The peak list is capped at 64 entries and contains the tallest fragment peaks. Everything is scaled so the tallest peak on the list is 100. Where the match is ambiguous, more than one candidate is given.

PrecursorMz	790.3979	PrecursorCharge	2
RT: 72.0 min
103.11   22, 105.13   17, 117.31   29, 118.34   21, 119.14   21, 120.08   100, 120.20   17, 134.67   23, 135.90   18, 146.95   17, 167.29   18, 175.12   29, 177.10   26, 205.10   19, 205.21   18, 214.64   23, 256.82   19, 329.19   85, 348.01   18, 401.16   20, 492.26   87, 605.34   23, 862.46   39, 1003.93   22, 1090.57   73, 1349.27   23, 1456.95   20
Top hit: GFDGLDLAWLYPGR
ID confidence: 99%
Modified residues: none | Formula: C75H106N18O20 | Calculated monoisotopic mass: 1578.7831 Da | Intensity explained: 59% | Species: Homo sapiens | Peptide ends: one end was not made by the enzyme
Peak assignments: 120.08 = immonium F | 175.12 = y(1) | 177.10 = a(2) | 205.10 = b(2) | 329.19 = y(3) | 401.16 = internal-DGLD | 492.26 = y(4) | 605.34 = y(5) | 862.46 = y(7) | 1090.57 = y(9)

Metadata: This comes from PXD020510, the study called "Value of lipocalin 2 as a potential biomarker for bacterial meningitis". organism=Homo sapiens. The sample: material: cerebrospinal fluid. Proteins were proteolysed with trypsin. Measured on Q Exactive HF.